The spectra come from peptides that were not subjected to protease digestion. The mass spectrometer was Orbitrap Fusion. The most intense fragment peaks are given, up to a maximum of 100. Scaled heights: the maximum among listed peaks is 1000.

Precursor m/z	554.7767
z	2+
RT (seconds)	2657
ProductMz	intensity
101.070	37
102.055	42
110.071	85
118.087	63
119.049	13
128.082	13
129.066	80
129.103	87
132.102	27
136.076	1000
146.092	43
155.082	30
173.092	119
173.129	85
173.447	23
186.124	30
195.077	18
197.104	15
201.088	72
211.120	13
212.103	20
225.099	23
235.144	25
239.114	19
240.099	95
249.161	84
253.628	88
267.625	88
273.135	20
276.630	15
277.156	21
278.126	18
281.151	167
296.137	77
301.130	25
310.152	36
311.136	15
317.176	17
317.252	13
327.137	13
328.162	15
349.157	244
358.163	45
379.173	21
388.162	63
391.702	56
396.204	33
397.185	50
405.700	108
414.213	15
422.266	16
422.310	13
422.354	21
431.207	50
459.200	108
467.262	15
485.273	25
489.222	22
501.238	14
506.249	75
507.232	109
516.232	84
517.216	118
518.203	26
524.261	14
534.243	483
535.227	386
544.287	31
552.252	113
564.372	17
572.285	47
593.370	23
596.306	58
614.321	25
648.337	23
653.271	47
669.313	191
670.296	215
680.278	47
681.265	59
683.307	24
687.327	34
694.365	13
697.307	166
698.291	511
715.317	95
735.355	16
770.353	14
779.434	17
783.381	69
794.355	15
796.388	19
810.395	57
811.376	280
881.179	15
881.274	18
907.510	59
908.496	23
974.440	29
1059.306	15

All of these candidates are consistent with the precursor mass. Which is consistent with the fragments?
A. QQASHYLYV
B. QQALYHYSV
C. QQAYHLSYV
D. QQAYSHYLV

Select A (QQASHYLYV). Count of matched b and y ions: 7 for A, 2 for B, 3 for C and 4 for D.

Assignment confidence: 0.99
Marked peaks: y1 118.087, y2 281.151, b3 328.162, b5 552.252, b5²⁺ 276.630, b6 715.317, b6²⁺ 358.163, b2-H2O 239.114, b2-NH3 240.099, b3-H2O 310.152, b3-NH3 311.136, b4-H2O 397.185, b5-H2O 534.243, b5-NH3 535.227, b5-H2O²⁺ 267.625, b6-H2O 697.307, b6-NH3 698.291, b6-H2O²⁺ 349.157, b7-H2O 810.395, b7-NH3 811.376, b7-H2O²⁺ 405.700, b8-NH3 974.440, a1 101.070, a5 524.261, a6 687.327, internal SH-CO 197.104, internal SH 225.099, internal YL-CO 249.161, internal HY-CO 273.135, internal YL 277.156, internal ASH-H2O 278.126, internal ASH 296.137, internal HY 301.130, internal SHY 388.162, internal HYL 414.213, internal ASHY 459.200, immonium H 110.071, immonium Y 136.076